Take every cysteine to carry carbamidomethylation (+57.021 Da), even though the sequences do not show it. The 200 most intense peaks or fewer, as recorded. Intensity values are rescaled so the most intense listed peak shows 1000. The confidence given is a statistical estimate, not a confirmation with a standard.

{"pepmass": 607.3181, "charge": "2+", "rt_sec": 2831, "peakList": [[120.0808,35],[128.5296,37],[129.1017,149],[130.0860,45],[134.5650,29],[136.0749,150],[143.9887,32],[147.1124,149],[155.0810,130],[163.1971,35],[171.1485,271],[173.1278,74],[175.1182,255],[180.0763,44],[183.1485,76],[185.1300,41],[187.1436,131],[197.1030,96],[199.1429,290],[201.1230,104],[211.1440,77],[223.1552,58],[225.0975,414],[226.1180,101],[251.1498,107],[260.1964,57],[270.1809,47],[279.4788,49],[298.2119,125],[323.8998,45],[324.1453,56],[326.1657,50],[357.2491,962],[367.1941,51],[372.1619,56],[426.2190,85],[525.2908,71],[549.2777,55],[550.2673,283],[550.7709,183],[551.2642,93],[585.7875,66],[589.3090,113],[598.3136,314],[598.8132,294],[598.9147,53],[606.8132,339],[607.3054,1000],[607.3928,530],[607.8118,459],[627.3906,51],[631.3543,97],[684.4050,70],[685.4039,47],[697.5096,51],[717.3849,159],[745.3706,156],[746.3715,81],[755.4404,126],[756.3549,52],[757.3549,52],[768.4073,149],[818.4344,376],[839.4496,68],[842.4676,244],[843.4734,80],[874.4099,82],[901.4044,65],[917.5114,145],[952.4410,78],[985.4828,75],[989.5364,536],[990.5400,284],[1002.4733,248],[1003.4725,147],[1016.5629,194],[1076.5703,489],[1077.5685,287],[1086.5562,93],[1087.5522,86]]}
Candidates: {"HSFSAGPELLR": "99%"}
PTMs: none | Molecular formula: C54H84N16O16 | Monoisotopic mass: 1212.6251 Da | Error: -2.9 ppm | Matched intensity: 29% | Source protein: Brefeldin A-inhibited guanine nucleotide-exchange protein 3 (ARFGEF3, Q5TH69) | Position in protein: 2078-2088 | Precursor neutral mass: 1212.622 Da | Residues whose order the peaks leave open: G6-L10
Interpreted peaks: 175.1182 -> y1 +R | 684.4050 -> y6 | 755.4404 -> y7 +A | 842.4676 -> y8 +S | 989.5364 -> y9 +F | 1076.5703 -> y10 +S | 225.0975 -> b2 +HS | 372.1619 -> b3 +F | 197.1030 -> a2 | 598.3136 -> precursor-H2O²⁺ | 226.1180 -> AGP internal | 120.0808 -> imm F | 598.8132 -> precursor-H2O²⁺ M+1 | 685.4039 -> y6 M+1 | 843.4734 -> y8 M+1 | 990.5400 -> y9 M+1 | 1077.5685 -> y10 M+1

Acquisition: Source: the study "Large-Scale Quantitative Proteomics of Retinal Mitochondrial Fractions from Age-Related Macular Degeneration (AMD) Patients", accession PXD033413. The sample was obtained from Homo sapiens. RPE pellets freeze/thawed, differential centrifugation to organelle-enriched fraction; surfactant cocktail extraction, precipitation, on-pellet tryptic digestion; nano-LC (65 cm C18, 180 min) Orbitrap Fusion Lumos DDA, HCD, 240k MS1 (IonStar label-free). The sample: material: retinal pigment epithelium, organelle-enriched fraction; clinical group: early AMD (Minnesota Grading System stage 2). Enzymatic digestion was performed using trypsin. Spectrometer: Orbitrap Fusion Lumos.